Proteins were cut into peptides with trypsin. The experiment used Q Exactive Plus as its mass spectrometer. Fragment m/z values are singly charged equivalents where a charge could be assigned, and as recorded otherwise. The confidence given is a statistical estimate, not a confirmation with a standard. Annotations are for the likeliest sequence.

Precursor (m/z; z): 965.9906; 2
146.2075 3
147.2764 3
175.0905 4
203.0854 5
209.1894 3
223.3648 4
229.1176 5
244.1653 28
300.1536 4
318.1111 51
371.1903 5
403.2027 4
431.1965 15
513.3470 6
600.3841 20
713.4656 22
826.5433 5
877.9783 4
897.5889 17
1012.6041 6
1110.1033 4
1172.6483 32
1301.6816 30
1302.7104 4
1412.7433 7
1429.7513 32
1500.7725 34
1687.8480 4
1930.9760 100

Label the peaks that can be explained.
* 244.1653 = y2
* 513.3470 = y4
* 600.3841 = y5
* 713.4656 = y6
* 826.5433 = y7
* 897.5889 = y8
* 1012.6041 = y9
* 1172.6483 = y10
* 1301.6816 = y11
* 1429.7513 = y12
* 1500.7725 = y13
* 203.0854 = b2
* 318.1111 = b3
* 431.1965 = b4
* 1412.7433 = y12-NH3
* 175.0905 = a2
* 403.2027 = a4
* 1930.9760 = precursor
* 229.1176 = internal-DL
* 300.1536 = internal-DLA

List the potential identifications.
  AMDLAQEC[Carbamidomethyl]DAIISRLPK, probability 99%

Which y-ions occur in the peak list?
y2, y4, y5, y6, y7, y8, y9, y10, y11, y12 and y13.

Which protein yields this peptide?
HEPN domain-containing protein (NVIE_1886, A0A060HHL9), residues 115 to 131.